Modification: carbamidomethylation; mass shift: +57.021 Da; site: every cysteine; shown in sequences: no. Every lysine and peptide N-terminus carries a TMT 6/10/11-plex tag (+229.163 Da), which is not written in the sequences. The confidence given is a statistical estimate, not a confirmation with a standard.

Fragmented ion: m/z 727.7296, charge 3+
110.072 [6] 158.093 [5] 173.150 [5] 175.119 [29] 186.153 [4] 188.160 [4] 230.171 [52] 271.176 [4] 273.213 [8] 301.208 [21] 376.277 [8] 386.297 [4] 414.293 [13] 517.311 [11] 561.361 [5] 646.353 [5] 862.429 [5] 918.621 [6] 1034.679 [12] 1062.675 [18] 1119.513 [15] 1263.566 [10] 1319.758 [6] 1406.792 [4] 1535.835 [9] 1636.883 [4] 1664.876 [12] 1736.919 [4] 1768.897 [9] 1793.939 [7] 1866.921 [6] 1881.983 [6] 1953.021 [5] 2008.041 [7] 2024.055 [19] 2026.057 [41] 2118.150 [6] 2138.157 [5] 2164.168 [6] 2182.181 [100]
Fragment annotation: 175.119 = y1 +R, 517.311 = y5, 646.353 = y6 +E, 862.429 = y8 +SE, 1119.513 = y10 +PC, 1263.566 = y12 +GS, 301.208 = b1 +A, 414.293 = b2 +I, 561.361 = b3 +F, 918.621 = b4 +K, 1062.675 = b6 +GS, 1319.758 = b8 +PC, 1406.792 = b9 +S, 1535.835 = b10 +E, 1664.876 = b11 +E, 158.093 = y1-NH3, 271.176 = y2-NH3, 273.213 = a1, 386.297 = a2, 1034.679 = a6, 1636.883 = a11, 230.171 = cleaved tag
Top hit: AIFKGSPCSEEAGTLR, 99%
Calculated mass: 2180.1665 Da
Mass error: +0.2 ppm
Intensity explained: 51%
Bond coverage: 10 of 15
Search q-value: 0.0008

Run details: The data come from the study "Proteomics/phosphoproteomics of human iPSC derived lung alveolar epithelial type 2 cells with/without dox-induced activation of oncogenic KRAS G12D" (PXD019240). The sample was obtained from Homo sapiens. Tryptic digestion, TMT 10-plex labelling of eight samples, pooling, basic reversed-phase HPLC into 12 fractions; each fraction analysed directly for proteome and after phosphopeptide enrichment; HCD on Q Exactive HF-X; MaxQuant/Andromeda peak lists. The sample was digested using trypsin. Recorded on Q Exactive HF-X. These are deconvoluted peaks, so an ion of higher charge, the precursor included, can appear at its 1+ m/z.